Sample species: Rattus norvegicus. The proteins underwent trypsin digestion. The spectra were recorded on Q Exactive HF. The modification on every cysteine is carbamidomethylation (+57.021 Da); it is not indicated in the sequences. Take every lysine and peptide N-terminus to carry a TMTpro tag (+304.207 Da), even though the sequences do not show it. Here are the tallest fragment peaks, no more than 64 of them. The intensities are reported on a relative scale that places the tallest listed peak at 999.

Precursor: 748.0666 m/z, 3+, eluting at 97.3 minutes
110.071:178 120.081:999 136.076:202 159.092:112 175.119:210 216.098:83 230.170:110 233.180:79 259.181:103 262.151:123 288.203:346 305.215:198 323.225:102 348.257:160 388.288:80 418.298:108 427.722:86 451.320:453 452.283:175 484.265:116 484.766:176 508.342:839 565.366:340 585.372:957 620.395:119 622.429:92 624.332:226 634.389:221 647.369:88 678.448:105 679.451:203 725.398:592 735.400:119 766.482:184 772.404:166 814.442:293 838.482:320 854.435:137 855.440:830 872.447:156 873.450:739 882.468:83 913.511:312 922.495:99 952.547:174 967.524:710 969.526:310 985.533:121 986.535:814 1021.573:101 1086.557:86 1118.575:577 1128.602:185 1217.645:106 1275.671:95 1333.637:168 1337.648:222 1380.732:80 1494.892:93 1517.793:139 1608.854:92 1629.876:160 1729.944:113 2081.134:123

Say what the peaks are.
175.119 [y1], 262.151 [y2], 585.372 [y5], 814.442 [y7], 913.511 [y8], 1128.602 [y10], 1275.671 [y11], 1517.793 [y13], 452.283 [b1], 565.366 [b2], 725.398 [b3], 838.482 [b4], 967.524 [b5], 120.081 [immonium F], 305.215 [tag ion]

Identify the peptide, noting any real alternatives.
FLCLEFSQVNDPLISR
Conf.: 99%